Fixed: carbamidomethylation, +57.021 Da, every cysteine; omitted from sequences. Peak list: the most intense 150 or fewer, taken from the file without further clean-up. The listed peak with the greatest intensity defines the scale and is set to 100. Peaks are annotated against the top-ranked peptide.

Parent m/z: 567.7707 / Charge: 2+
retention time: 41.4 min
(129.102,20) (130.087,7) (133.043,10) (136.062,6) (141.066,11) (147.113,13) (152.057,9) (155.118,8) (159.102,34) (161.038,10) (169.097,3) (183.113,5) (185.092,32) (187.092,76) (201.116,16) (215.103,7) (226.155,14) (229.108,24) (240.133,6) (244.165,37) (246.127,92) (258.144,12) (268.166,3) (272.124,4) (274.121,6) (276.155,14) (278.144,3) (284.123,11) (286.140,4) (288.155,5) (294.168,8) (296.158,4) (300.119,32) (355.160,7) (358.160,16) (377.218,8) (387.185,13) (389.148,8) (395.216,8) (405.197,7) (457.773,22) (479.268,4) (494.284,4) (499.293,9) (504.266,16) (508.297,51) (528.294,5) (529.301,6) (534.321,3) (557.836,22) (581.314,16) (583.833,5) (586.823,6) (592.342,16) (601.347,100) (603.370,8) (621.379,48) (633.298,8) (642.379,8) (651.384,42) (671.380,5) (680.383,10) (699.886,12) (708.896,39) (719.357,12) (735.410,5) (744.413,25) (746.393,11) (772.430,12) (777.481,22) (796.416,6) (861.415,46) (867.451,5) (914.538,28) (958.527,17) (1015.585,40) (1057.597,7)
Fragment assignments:
147.113 y1 +K
276.155 y2 +E
405.197 y3 +E
504.266 y4 +V
746.393 y6 +LE
861.415 y7 +D
274.121 b2 +CI
389.148 b3 +D
129.102 y1-H2O
130.087 y1-NH3
258.144 y2-H2O
387.185 y3-H2O
133.043 a1
246.127 a2
358.160 internal-DLE
Best candidate: CIDLEVEEK
Chance of being right: 95%
Alternative assignments: n/a
Modifications: only the fixed ones | Formula: C47H79N11O19S | Precursor mass error: -0.5 ppm | Matched intensity: 22% | Organism: Homo sapiens | Precursor neutral mass: 1133.527 Da | Specificity: one end was not made by the enzyme | Order taken from the database: C1-I2, L4-E5

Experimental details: Sample origin: Homo sapiens. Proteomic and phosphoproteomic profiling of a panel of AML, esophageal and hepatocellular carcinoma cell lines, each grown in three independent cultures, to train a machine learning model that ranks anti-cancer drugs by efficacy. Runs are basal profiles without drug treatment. Proteins were proteolysed with trypsin. Instrument for these spectra: Q Exactive Plus.